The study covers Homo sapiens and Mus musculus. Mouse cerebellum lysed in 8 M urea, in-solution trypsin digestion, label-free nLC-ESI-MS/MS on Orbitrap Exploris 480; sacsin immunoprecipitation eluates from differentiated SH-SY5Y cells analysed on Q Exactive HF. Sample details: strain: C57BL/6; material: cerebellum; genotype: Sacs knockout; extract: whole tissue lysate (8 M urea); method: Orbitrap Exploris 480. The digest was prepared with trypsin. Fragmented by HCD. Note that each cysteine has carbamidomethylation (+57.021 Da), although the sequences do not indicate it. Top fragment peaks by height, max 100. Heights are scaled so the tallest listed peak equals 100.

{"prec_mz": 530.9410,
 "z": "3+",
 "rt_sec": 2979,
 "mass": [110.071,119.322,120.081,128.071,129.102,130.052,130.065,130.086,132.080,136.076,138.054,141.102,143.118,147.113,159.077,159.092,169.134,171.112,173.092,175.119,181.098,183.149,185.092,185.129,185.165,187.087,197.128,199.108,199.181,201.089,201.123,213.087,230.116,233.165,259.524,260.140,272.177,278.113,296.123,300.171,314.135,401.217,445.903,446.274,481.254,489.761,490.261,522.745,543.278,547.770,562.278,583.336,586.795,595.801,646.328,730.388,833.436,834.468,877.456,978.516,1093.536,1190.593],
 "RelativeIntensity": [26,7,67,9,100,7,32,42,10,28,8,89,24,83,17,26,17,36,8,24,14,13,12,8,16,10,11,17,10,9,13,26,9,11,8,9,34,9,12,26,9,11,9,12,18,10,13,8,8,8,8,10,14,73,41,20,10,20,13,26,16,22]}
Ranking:
* IWTPDTFFHNGKK [secure, 99%]
PTMs: none | Molecular formula: C76H107N19O19 | Error: +1.3 ppm | Share of listed intensity explained: 62% | Backbone bonds with an ion: 9 of 12 | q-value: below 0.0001
Assignments: y1 at 147.113, y4 at 446.274, y5 at 583.336, y6 at 730.388, y7 at 877.456, y8 at 978.516, y8++ at 489.761, y9 at 1093.536, y10 at 1190.593, y10++ at 595.801, y11++ at 646.328, b2 at 300.171, b3 at 401.217, y1-H2O at 129.102, y1-NH3 at 130.086, y8-NH3++ at 481.254, y10-H2O++ at 586.795, a2 at 272.177, int TP-CO at 171.112, int TP-H2O at 181.098, int PD-CO at 185.092, int TP at 199.108, int PD at 213.087, int TPD-H2O at 296.123, int TPD at 314.135, H immonium at 110.071, F immonium at 120.081, W immonium at 159.092